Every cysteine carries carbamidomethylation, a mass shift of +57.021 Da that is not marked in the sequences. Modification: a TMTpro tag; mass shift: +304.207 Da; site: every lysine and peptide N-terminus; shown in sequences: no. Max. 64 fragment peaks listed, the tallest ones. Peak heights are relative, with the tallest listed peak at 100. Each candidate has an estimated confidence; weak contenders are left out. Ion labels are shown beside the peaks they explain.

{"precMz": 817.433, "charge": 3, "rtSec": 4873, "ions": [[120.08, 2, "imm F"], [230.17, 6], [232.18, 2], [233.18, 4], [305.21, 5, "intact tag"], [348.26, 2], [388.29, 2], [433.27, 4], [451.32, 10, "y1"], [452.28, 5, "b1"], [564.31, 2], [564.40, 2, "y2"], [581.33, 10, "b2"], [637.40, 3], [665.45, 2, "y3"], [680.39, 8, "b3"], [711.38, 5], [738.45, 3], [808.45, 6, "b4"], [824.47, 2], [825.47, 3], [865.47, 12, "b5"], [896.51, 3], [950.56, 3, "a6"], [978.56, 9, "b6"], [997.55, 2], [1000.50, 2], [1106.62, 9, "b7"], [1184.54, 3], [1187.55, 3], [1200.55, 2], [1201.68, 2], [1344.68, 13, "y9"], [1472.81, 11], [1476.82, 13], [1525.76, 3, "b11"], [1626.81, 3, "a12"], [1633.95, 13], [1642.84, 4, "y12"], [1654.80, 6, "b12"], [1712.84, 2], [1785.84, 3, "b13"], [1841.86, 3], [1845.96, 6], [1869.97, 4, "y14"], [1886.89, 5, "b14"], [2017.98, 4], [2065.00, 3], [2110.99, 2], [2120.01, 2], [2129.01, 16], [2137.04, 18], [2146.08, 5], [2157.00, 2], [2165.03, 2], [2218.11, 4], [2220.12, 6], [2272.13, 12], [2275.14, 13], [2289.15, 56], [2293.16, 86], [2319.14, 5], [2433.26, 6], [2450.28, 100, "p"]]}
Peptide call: FEVQGLQPNGEEMTLK with a sodium ion in place of a proton (+21.982 Da); the site is not settled, 90%
Protein match: Ubiquitin-like modifier-activating enzyme 1 (Uba1, Q5U300)
Taxon: Rattus norvegicus
Precursor neutral mass: 2449.277 Da

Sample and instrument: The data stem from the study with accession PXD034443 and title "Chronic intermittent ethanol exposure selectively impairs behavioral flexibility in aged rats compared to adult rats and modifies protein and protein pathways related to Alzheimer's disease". Sample origin: Rattus norvegicus. Experimental condition: material: hippocampus; time: aged (70 weeks old at start); tmt mix: ethanol gavage and water gavage rats; fraction: 1. The enzyme used for digestion was trypsin. The data come from Q Exactive HF.